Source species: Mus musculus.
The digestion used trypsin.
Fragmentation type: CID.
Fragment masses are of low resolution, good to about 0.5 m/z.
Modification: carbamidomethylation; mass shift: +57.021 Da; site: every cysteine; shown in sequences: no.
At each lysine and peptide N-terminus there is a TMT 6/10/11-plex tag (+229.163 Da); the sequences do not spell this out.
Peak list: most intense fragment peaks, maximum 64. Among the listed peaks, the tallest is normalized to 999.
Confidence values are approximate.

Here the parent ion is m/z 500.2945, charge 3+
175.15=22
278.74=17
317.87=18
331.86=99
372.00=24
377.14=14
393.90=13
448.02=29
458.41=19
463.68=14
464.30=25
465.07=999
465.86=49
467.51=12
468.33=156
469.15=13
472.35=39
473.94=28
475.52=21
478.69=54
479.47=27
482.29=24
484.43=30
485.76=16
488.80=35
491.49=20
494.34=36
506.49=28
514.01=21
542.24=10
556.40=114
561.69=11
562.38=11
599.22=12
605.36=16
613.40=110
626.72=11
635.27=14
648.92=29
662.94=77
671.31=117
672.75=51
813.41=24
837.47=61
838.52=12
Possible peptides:
1. FERPALPANVR	almost certain
Modifications: only the fixed ones; Elemental formula: C65[13C]4H112N19[15N]O17; Calculated monoisotopic mass: 1497.8619 Da; Error: -0.1 ppm; Cleavages seen: 5 of 10; Taxon: Mus musculus; Measured neutral mass: 1497.862 Da; Residues the ladder does not order: F1-E2, P4-L6, P7-N9
Ion assignments: 175.15 = y1 | 331.86 = b3^2+ | 472.35 = b6^2+ | 506.49 = b2 | 556.40 = y5 or b8^2+ | 613.40 = b9^2+ | 662.94 = b10^2+ | 837.47 = y8 | 838.52 = y8 isotope